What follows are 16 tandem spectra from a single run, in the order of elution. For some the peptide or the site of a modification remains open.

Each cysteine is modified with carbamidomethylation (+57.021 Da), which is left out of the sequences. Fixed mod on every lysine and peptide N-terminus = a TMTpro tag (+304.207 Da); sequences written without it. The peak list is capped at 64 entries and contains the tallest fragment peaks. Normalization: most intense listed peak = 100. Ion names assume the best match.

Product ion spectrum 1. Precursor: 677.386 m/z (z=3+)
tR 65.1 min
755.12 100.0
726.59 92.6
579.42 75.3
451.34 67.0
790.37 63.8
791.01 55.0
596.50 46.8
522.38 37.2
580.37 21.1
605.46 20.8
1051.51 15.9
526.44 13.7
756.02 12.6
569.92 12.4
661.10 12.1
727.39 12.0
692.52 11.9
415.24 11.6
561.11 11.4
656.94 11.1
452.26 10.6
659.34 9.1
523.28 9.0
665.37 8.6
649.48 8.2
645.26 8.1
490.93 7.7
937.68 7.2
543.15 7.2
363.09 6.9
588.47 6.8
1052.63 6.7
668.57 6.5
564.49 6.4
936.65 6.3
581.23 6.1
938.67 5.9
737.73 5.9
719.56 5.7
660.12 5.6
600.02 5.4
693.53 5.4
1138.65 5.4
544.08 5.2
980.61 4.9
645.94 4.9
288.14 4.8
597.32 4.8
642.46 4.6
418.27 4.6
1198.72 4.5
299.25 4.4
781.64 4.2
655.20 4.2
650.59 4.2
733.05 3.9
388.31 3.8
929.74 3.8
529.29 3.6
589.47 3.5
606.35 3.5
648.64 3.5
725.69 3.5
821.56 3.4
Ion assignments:
451.34  y1
522.38  y2
579.42  y3
692.52  y4
821.56  y5
418.27  b1
588.47  b3
980.61  b6
1051.51  b7
526.44  b7++
1138.65  b8
569.92  b8++
605.46  b9++
726.59  b11++
755.12  b12++
790.37  b13++
561.11  b8-H2O++
596.50  b9-H2O++
661.10  b10-H2O++
452.26  y1 iso1
523.28  y2 iso1
580.37  y3 iso1
589.47  b3 iso1
693.53  y4 iso1
1052.63  b7 iso1
Sequences that fit:
- LVADNYASAELGAK (99%)
Share of listed intensity explained: 70% | Taxon: Homo sapiens

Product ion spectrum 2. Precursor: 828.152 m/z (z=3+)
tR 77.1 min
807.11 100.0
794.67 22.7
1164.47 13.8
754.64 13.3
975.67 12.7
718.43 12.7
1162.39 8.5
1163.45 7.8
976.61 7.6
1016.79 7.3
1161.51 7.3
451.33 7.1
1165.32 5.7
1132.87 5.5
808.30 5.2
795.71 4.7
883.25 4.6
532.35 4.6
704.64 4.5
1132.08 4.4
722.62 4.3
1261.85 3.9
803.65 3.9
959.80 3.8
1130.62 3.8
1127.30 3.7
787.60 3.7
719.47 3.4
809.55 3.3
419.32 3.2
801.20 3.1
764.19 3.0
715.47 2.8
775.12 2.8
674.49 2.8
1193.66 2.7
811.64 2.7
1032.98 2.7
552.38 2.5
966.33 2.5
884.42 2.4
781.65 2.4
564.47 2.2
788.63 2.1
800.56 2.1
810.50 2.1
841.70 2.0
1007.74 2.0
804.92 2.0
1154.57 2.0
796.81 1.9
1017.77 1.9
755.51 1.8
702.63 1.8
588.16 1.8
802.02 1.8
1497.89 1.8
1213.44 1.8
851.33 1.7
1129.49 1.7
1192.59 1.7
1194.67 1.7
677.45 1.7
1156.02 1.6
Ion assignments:
451.33  y1
552.38  y2
715.47  y3
975.67  y5
704.64  y6++
883.25  y9++
419.32  b1
532.35  b2
718.43  b3
754.64  b7++
966.33  b10++
1016.79  b11++
719.47  b3 iso1
976.61  y5 iso1
Sequences that fit:
- NIWIPM[+15.9949]KPYYTK (99%)
Share of listed intensity explained: 24% | Taxon: Homo sapiens

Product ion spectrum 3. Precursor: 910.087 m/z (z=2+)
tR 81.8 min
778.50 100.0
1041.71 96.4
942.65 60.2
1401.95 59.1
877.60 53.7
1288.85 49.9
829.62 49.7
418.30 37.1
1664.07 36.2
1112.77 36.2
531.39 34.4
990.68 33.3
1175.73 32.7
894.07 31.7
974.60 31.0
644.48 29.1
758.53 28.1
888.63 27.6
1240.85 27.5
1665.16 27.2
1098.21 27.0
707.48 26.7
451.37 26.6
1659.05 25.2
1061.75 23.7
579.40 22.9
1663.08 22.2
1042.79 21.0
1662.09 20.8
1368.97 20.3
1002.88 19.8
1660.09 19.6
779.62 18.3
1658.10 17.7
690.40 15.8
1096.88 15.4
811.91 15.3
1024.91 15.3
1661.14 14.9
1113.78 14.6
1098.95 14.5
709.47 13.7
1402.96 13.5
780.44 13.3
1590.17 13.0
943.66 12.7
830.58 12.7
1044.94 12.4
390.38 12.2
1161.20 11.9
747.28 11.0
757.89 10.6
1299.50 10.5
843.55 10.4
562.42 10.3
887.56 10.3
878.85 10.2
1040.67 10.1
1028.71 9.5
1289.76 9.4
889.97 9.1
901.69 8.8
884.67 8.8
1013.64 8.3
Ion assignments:
451.37  y1
579.40  y2
707.48  y3
778.50  y4
877.60  y5
990.68  y6
1061.75  y7
1175.73  y8
1288.85  y9
1401.95  y10
418.30  b1
531.39  b2
644.48  b3
758.53  b4
829.62  b5
942.65  b6
1041.71  b7
1112.77  b8
1240.85  b9
1368.97  b10
562.42  y2-NH3
690.40  y3-NH3
390.38  a1
779.62  y4 iso1
830.58  b5 iso1
943.66  b6 iso1
1042.79  b7 iso1
1113.78  b8 iso1
1289.76  y9 iso1
1402.96  y10 iso1
Sequences that fit:
- IILNALVAQQK (99%)
Share of listed intensity explained: 64% | Taxon: Homo sapiens

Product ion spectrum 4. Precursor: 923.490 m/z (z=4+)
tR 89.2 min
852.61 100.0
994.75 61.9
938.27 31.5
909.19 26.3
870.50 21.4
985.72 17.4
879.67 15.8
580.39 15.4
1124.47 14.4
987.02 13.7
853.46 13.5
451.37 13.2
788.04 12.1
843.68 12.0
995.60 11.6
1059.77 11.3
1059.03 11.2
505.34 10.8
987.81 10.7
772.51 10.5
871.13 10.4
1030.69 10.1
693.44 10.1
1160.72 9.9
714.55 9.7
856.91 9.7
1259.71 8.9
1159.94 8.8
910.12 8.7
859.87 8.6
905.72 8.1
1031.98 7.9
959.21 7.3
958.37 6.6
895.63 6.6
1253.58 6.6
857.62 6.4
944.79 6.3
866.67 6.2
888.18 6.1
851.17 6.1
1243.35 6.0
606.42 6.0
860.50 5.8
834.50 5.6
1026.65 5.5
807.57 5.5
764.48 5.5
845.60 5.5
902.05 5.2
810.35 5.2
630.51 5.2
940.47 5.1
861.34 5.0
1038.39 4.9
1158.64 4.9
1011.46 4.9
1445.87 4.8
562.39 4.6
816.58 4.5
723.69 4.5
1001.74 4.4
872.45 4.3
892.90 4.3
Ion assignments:
451.37  y1
580.39  y2
693.44  y3
764.48  y4
852.61  y13++
909.19  y14++
987.02  y16++
1059.03  y18++
505.34  b2
772.51  b5
1158.64  b10
1259.71  b11
1445.87  b12
788.04  b13++
859.87  b15++
938.27  b17++
994.75  b18++
879.67  b16-H2O++
985.72  b18-H2O++
1030.69  y17++ or b9
Sequences that fit:
- SLGPLGGGSQTWEGSGVLPCVGTPAEQALEK (99%)
Share of listed intensity explained: 54% | Taxon: Homo sapiens

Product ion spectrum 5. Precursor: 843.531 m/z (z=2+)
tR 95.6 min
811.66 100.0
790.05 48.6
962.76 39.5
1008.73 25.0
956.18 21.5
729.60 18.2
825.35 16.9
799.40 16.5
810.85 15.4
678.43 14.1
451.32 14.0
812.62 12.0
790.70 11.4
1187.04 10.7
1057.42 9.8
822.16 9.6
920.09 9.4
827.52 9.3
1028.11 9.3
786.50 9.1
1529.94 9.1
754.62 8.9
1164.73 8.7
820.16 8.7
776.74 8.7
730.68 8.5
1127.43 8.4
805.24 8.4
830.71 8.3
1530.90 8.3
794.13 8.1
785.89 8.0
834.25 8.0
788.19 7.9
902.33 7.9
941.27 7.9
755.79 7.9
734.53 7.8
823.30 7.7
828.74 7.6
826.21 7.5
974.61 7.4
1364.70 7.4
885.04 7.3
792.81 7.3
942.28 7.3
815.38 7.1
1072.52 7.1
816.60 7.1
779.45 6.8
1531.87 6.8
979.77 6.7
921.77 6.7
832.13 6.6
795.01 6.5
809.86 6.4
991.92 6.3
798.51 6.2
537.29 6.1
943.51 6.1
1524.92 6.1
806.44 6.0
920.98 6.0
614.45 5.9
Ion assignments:
451.32  y1
1008.73  y6
678.43  b3
537.29  a2
Sequences that fit:
- M[+15.9949]LLPVFTLK (90%)
Share of listed intensity explained: 8% | Taxon: Homo sapiens

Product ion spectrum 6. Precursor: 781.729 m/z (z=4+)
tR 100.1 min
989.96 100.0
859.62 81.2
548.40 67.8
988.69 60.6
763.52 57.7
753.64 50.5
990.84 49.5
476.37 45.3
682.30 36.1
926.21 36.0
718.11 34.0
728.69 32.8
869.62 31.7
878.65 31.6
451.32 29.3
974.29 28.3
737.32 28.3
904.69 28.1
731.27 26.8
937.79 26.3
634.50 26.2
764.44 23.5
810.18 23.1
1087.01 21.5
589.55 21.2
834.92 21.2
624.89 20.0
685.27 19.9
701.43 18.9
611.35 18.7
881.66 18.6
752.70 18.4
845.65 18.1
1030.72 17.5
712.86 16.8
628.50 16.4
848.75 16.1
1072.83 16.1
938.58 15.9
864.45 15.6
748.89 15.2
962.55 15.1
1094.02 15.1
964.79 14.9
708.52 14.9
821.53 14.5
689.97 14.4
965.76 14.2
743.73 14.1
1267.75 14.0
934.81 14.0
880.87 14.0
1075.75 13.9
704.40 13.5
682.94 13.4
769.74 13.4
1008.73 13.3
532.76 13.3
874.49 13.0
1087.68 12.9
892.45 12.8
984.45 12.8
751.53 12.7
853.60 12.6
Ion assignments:
451.32  y1
548.40  y2
628.50  y5++
728.69  y7++
810.18  y8++
845.65  y9++
974.29  y12++
1030.72  y13++
1087.01  y14++
763.52  y15+++
737.32  b1
476.37  b3++
589.55  b5++
624.89  b6++
682.30  b7++
718.11  b8++
753.64  b9++
834.92  b10++
878.65  b11++
1008.73  b13++
1072.83  b14++
859.62  b15+++
869.62  b11-H2O++
926.21  b12-H2O++
Sequences that fit:
- KVDIIADAAYSIFQKPK (99%)
Share of listed intensity explained: 49% | Taxon: Homo sapiens

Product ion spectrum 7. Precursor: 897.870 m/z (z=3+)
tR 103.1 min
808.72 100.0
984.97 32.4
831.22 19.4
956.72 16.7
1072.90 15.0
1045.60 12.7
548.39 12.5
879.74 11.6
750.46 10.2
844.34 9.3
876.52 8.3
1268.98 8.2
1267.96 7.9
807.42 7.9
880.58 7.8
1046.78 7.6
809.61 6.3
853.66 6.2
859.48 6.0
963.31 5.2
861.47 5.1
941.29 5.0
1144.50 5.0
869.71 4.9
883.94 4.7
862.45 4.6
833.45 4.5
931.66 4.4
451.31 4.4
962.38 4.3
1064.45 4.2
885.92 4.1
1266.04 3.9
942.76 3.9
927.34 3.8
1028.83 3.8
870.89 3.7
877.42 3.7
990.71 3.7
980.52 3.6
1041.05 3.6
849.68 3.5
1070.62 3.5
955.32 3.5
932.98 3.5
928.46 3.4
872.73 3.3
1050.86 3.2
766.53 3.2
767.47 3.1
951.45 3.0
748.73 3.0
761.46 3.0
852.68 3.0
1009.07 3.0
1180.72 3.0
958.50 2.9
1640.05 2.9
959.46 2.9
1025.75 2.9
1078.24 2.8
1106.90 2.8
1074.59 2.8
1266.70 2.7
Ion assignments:
451.31  y1
548.39  y2
931.66  b6
1072.90  b14++
1045.60  a8
Sequences that fit:
- VDIIADAAYSIFQKPK (90%)
Share of listed intensity explained: 10% | Taxon: Homo sapiens

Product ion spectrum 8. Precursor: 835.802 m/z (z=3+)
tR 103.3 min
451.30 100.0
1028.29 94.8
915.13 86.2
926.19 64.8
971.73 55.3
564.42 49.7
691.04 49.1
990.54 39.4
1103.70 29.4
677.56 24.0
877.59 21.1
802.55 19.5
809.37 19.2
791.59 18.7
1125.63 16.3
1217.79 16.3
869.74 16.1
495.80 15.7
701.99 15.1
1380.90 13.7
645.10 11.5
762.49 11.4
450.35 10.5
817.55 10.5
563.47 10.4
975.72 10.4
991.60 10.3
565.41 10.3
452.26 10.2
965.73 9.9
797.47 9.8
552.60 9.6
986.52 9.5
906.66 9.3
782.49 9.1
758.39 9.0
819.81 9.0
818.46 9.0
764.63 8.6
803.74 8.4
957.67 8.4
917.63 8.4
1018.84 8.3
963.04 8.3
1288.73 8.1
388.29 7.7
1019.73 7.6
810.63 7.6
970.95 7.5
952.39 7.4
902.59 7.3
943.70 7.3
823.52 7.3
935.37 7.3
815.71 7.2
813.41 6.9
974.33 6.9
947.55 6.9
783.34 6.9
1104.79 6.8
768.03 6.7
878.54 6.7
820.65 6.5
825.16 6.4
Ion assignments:
451.30  y1
564.42  y2
677.56  y3
965.73  y5
1125.63  y6
563.47  y6++
1288.73  y7
645.10  y7++
701.99  y8++
758.39  y9++
877.59  b5
990.54  b6
1103.70  b7
552.60  b7++
1217.79  b8
1380.90  b9
691.04  b9++
915.13  b12++
971.73  b13++
1028.29  b14++
947.55  y5-H2O
452.26  y1 iso1
565.41  y2 iso1
878.54  b5 iso1
991.60  b6 iso1
1104.79  b7 iso1
Sequences that fit:
- MINTLILNYCQCLLK (99%)
Share of listed intensity explained: 63% | Taxon: Homo sapiens

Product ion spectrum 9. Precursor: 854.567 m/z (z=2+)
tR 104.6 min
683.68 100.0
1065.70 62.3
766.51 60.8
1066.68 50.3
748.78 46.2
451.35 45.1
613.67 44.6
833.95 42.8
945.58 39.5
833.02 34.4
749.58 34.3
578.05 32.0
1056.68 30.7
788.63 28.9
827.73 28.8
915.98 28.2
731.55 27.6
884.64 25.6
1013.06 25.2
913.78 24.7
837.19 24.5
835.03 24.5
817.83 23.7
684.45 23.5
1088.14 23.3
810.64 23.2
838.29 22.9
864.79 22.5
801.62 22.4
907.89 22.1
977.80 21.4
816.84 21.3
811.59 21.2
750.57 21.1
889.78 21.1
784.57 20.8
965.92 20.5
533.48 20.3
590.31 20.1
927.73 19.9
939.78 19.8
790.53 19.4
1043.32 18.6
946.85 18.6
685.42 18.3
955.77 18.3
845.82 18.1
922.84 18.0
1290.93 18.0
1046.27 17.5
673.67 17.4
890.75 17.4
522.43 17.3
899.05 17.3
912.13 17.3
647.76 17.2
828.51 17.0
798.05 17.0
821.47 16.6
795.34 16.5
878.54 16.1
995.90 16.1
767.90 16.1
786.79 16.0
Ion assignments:
451.35  y1
522.43  y2
977.80  y6
1290.93  y9
731.55  b4
945.58  b6
927.73  b6-H2O
590.31  a3
845.82  precursor-H2O++
Sequences that fit:
- LVTLITQLAK (90%)
Share of listed intensity explained: 14% | Taxon: Homo sapiens

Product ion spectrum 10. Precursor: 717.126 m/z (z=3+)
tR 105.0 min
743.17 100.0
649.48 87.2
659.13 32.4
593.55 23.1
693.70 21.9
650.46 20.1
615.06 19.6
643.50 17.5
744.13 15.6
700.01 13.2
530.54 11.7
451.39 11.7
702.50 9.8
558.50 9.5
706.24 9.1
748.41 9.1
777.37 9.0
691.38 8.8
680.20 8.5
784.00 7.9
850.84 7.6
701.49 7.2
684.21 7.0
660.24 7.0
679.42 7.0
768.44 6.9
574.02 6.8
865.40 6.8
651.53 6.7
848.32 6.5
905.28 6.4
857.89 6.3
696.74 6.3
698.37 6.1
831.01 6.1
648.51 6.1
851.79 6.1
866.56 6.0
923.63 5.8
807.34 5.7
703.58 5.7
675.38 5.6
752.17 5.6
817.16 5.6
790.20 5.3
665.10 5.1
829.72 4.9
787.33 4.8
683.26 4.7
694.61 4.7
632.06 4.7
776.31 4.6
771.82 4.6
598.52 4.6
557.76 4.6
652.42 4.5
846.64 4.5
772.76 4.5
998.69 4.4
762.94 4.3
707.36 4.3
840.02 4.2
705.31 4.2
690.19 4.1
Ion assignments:
451.39  y1
598.52  y2
768.44  y4
691.38  b12++
Sequences that fit:
- VAVASAVVLLGPVAFK (70%)

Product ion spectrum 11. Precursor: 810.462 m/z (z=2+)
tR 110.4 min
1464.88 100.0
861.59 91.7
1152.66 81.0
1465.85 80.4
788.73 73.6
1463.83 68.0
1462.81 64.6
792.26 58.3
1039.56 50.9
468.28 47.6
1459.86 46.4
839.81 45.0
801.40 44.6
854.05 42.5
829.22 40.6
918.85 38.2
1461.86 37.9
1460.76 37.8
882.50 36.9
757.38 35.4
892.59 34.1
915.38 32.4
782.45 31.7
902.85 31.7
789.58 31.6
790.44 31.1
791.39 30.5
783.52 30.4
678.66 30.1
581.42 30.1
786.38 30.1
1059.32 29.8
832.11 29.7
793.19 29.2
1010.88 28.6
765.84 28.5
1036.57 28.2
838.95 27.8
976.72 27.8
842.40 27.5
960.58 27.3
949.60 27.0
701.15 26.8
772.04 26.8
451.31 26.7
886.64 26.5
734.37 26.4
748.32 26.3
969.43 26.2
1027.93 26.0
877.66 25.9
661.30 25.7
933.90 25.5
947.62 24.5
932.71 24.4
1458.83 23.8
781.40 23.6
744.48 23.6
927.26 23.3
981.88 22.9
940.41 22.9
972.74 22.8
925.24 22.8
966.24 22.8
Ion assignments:
892.59  y8
1039.56  y9
1152.66  y10
468.28  b1
581.42  b2
960.58  b5
801.40  precursor-H2O++
Sequences that fit:
- YIFTMLSTLAR (90%)
Share of listed intensity explained: 14% | Taxon: Homo sapiens

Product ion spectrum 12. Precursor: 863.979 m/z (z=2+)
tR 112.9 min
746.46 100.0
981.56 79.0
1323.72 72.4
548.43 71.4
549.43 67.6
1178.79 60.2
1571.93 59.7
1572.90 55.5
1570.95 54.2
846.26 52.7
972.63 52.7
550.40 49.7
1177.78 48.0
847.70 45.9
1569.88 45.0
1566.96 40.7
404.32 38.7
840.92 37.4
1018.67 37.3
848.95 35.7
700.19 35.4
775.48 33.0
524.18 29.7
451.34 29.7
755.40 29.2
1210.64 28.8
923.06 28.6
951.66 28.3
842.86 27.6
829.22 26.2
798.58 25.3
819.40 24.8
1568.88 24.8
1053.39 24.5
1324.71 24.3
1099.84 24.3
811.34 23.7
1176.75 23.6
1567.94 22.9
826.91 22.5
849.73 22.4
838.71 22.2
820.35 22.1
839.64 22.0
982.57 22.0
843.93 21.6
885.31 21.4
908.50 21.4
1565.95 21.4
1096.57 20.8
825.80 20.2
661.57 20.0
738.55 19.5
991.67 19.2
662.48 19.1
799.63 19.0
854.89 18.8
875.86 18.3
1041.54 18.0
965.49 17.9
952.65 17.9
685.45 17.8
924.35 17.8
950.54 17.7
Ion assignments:
755.40  y6
981.56  y8
1096.57  y9
1210.64  y10
1323.72  y11
404.32  b1
746.46  b4
972.63  b6
854.89  precursor-H2O++
982.57  y8 iso1
1324.71  y11 iso1
Sequences that fit:
- VLNDIISTMFNR (90%)
Share of listed intensity explained: 23% | Taxon: Homo sapiens

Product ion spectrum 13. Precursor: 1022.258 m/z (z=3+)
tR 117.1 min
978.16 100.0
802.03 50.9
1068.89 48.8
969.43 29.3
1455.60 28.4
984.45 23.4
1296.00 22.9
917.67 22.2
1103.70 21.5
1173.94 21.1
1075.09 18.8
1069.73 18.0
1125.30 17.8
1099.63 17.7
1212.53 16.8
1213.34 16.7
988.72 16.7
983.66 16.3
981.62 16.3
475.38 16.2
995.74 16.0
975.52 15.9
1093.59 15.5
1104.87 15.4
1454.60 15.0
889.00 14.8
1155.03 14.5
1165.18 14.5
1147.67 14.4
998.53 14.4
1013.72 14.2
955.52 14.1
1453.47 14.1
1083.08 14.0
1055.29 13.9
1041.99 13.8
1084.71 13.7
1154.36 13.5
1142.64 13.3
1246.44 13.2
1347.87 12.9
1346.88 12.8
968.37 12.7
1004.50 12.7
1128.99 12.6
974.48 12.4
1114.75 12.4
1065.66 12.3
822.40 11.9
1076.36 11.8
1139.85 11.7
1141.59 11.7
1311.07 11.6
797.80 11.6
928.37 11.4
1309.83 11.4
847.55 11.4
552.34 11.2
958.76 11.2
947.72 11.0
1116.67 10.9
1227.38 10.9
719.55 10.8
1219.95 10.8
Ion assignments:
1013.72  y6
1084.71  y7
981.62  y14++
1173.94  y18++
1296.00  y20++
475.38  b2
719.55  b4
847.55  b5
1103.70  b8
1346.88  b10
1075.09  b17++
1347.87  b19++
995.74  y6-H2O
917.67  y13++ or b14++
1104.87  b8 iso1
Sequences that fit:
- GLPFQANAQDIINFFAPLKPVR (90%)
Share of listed intensity explained: 22% | Taxon: Homo sapiens

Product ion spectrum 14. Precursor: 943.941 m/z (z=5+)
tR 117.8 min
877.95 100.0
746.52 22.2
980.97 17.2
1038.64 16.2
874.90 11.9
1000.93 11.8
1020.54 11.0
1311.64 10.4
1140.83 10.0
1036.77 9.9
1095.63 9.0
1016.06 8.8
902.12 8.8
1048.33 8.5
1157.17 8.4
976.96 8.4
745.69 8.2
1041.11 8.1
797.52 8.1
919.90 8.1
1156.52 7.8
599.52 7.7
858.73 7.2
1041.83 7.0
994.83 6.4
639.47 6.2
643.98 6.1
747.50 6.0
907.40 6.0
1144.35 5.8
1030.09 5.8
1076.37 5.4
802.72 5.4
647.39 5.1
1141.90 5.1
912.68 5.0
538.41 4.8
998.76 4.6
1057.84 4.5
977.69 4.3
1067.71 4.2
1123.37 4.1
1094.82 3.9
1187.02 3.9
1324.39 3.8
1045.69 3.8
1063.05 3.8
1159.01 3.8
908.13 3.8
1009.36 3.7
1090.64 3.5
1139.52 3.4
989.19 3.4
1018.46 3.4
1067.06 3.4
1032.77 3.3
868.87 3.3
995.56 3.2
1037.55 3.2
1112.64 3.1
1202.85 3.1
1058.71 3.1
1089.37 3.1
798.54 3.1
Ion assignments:
538.41  y2
639.47  y3
797.52  y5
912.68  y6
1112.64  y8
1311.64  y22++
874.90  y22+++
1038.64  y27+++
647.39  b3
746.52  b4
1048.33  b18++
1095.63  y8-NH3
1140.83  b8-H2O
1000.93  y26+++ or b26+++
747.50  b4 iso1
798.54  y5 iso1
1141.90  b8-H2O iso1
Sequences that fit:
- QVDVPTLTGAFGILAAHVPTLQVLRPGLVVVHAEDGTTSK (99%)
Share of listed intensity explained: 29% | Taxon: Homo sapiens

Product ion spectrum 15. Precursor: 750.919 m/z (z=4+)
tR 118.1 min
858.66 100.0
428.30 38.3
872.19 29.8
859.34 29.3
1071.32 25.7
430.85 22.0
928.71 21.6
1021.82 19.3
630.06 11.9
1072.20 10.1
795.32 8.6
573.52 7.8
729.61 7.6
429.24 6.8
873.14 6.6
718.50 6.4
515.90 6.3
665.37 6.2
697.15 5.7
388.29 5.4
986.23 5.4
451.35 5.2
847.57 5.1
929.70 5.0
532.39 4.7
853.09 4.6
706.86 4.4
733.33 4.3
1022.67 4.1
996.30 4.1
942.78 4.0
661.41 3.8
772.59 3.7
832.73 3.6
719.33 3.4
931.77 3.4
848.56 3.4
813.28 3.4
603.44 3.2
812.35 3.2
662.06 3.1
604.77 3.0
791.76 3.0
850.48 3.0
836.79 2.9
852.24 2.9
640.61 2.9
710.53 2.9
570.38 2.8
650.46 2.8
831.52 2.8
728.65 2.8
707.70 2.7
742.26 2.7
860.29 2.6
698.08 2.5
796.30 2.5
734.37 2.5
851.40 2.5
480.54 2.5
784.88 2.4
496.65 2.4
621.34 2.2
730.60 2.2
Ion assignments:
428.30  y4
430.85  y5++
630.06  y9++
795.32  y12++
847.57  b5
872.19  b12++
928.71  b13++
1021.82  b15++
1071.32  b16++
429.24  y4 iso1
848.56  b5 iso1
Sequences that fit:
- LVQTTYECLMQAIDAVKPGVR (99%)
Share of listed intensity explained: 37% | Taxon: Homo sapiens

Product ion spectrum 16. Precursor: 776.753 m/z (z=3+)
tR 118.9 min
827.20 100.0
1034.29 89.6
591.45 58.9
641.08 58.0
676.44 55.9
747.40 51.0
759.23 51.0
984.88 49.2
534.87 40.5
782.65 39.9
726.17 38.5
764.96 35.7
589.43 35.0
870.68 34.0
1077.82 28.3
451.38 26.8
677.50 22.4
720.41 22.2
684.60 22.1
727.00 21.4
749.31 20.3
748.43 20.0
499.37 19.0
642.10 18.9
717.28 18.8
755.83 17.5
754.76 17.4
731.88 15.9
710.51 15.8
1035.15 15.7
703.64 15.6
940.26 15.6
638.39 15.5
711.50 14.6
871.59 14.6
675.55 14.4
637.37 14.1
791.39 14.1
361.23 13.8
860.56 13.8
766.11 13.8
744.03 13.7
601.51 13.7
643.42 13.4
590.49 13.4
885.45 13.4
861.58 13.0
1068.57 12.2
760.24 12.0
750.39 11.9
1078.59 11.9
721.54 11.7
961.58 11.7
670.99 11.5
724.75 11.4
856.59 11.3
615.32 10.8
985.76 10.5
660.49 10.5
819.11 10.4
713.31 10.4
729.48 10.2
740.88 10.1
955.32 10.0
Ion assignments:
361.23  y3
589.43  y5
676.44  y6
747.40  y7
860.56  y8
961.58  y9
1068.57  b7
641.08  b9++
684.60  b10++
827.20  b13++
870.68  b14++
984.88  b16++
1034.29  b17++
1077.82  b18++
729.48  y7-H2O
726.17  b11-H2O++
782.65  b12-H2O++
590.49  y5 iso1
677.50  y6 iso1
748.43  y7 iso1
Sequences that fit:
- FMDDIAALVSTIASDIVSR (90%)
Share of listed intensity explained: 48% | Taxon: Homo sapiens

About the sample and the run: The sample was sourced from Homo sapiens. Cleaved with trypsin. The instrument in this experiment was Orbitrap Eclipse; ions were fragmented by CID. Fragment masses are of low resolution, good to about 0.5 m/z.